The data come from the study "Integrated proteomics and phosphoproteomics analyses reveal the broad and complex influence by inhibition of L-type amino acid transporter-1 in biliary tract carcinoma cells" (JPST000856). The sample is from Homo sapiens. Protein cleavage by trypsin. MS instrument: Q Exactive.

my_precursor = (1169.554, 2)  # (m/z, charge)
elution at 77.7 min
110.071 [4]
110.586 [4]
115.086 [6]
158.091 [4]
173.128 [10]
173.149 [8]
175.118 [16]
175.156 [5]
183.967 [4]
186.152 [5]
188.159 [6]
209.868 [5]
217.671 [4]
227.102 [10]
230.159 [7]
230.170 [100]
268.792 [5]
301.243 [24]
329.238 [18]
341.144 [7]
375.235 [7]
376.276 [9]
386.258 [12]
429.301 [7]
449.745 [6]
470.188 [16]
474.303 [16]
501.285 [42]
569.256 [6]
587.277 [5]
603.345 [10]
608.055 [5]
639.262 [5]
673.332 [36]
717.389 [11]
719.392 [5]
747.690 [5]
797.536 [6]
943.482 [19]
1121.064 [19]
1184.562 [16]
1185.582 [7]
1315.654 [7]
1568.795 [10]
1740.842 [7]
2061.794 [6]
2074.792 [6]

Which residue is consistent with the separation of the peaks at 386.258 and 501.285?
Delta = 115.027; match: aspartate (D) (residue mass 115.027).

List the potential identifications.
[+229.1629]-VGDGDLS[+79.9663]AEEIPENEVSLR
Estimated probability: 99%
Not ruled out: none close

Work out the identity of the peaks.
{"y1-NH3": 158.091, "y1": 175.118, "PE internal": 227.102, "cleaved tag": 230.170, "a1": 301.243, "b1": 329.238, "PEN internal": 341.144, "y3": 375.235, "b2": 386.258, "PENE internal": 470.188, "y4": 474.303, "b3": 501.285, "PENEV internal": 569.256, "y5": 603.345, "b5": 673.332, "y6": 717.389, "y8": 943.482, "b10-H3PO4": 1184.562}

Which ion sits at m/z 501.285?
What appears at m/z 501.285 is b3, namely the first 3 residues (VGD), charge 1+.

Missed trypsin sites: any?
It has none.

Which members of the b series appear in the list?
b1, b2, b3 and b5.

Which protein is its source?
Ribosomal RNA processing protein 1 homolog B (RRP1B, Q14684), residues 239 to 257.